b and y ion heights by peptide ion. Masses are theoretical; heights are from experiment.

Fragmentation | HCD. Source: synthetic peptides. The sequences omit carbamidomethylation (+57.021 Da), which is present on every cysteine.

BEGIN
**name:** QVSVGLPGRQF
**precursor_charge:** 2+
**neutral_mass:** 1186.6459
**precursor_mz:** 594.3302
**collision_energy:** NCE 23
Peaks
m/z 166.086 intensiteit 20 y1, m/z 228.134 intensiteit 210 b2, m/z 294.145 intensiteit 20 y2, m/z 302.664 intensiteit 30 y5 2+, m/z 315.166 intensiteit 50 b3,
m/z 414.235 intensiteit 40 b4, m/z 437.251 intensiteit 20 y8 2+, m/z 450.246 intensiteit 20 y3, m/z 471.256 intensiteit 30 b5, m/z 480.767 intensiteit 20 y9 2+,
m/z 507.267 intensiteit 30 y4, m/z 511.791 intensiteit 50 b10 2+, m/z 584.340 intensiteit 100 b6, m/z 604.320 intensiteit 999 y5, m/z 717.404 intensiteit 70 y6,
m/z 774.426 intensiteit 420 y7, m/z 873.494 intensiteit 90 y8, m/z 894.516 intensiteit 20 b9, m/z 960.526 intensiteit 470 y9, m/z 1059.595 intensiteit 10 y10
END

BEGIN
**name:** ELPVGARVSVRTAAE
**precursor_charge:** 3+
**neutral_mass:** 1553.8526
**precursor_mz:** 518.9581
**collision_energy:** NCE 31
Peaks
m/z 148.060 intensiteit 20 y1, m/z 243.134 intensiteit 40 b2, m/z 530.299 intensiteit 20 y10 2+, m/z 558.810 intensiteit 490 y11 2+, m/z 608.344 intensiteit 260 y12 2+,
m/z 656.870 intensiteit 999 y13 2+
END

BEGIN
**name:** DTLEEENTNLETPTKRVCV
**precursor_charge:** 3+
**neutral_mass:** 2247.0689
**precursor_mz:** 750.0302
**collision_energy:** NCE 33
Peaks
m/z 118.086 intensiteit 190 y1, m/z 217.082 intensiteit 979 b2, m/z 278.117 intensiteit 140 y2, m/z 430.245 intensiteit 160 y7 2+, m/z 459.209 intensiteit 140 b4,
m/z 480.768 intensiteit 190 y8 2+, m/z 533.286 intensiteit 230 y4, m/z 709.377 intensiteit 340 y12 2+, m/z 766.398 intensiteit 390 y13 2+, m/z 830.920 intensiteit 310 y14 2+,
m/z 859.482 intensiteit 999 y7, m/z 895.441 intensiteit 689 y15 2+, m/z 959.962 intensiteit 470 y16 2+, m/z 960.530 intensiteit 809 y8, m/z 1016.504 intensiteit 200 y17 2+,
m/z 1089.572 intensiteit 639 y9, m/z 1202.656 intensiteit 250 y10
END

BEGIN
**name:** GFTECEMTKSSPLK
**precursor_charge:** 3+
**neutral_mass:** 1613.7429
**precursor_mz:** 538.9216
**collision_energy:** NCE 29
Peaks
m/z 147.113 intensiteit 230 y1, m/z 205.097 intensiteit 300 b2, m/z 260.197 intensiteit 20 y2, m/z 306.145 intensiteit 40 b3, m/z 357.250 intensiteit 140 y3,
m/z 380.732 intensiteit 20 y7 2+, m/z 444.282 intensiteit 70 y4, m/z 446.252 intensiteit 50 y8 2+, m/z 510.773 intensiteit 20 y9 2+, m/z 531.314 intensiteit 160 y5,
m/z 590.789 intensiteit 579 y10 2+, m/z 655.310 intensiteit 370 y11 2+, m/z 659.409 intensiteit 100 y6, m/z 705.834 intensiteit 999 y12 2+, m/z 760.456 intensiteit 160 y7,
m/z 891.497 intensiteit 130 y8, m/z 1020.539 intensiteit 90 y9, m/z 1180.570 intensiteit 100 y10
END

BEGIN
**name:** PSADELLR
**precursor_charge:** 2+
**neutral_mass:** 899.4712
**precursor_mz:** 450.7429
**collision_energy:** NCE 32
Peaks
m/z 175.119 intensiteit 340 y1, m/z 185.092 intensiteit 150 b2, m/z 256.129 intensiteit 20 b3, m/z 288.203 intensiteit 220 y2, m/z 371.156 intensiteit 40 b4,
m/z 401.287 intensiteit 70 y3, m/z 530.330 intensiteit 230 y4, m/z 645.357 intensiteit 150 y5, m/z 716.394 intensiteit 430 y6, m/z 803.426 intensiteit 999 y7
END